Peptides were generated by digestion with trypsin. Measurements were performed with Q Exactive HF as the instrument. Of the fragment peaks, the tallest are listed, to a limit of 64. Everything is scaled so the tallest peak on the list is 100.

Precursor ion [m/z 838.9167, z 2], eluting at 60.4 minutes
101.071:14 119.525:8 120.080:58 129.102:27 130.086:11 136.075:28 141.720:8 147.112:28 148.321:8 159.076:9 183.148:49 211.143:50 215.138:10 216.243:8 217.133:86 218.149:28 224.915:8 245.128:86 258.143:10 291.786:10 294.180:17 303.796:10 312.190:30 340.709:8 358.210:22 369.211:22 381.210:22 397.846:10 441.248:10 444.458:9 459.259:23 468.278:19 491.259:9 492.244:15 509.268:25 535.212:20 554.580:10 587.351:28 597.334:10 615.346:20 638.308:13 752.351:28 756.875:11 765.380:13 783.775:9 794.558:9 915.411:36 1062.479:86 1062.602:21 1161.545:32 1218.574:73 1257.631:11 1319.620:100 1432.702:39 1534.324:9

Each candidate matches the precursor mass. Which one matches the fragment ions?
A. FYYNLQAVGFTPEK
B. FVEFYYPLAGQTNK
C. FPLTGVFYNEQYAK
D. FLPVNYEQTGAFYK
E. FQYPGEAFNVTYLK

C (FPLTGVFYNEQYAK).

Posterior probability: 99%
Peak identities: 147.11 is y1, 218.15 is y2, 381.21 is y3, 509.27 is y4, 638.31 is y5, 752.35 is y6, 915.41 is y7, 1062.48 is y8, 1161.55 is y9, 1218.57 is y10, 1319.62 is y11, 1432.70 is y12, 765.38 is y13++, 245.13 is b2, 358.21 is b3, 459.26 is b4, 615.35 is b6, 129.10 is y1-H2O, 130.09 is y1-NH3, 491.26 is y4-H2O, 492.24 is y4-NH3, 756.88 is y13-NH3++, 441.25 is b4-H2O, 597.33 is b6-H2O, 217.13 is a2, 587.35 is a6, 159.08 is int TG, 183.15 is int PL-CO, 211.14 is int PL, 215.14 is int LT, 258.14 is int TGV, 294.18 is int PLT-H2O, 312.19 is int PLT, 369.21 is int PLTG, 468.28 is int PLTGV, 535.21 is int YNEQ, 101.07 is imm(Q), 120.08 is imm(F), 136.08 is imm(Y)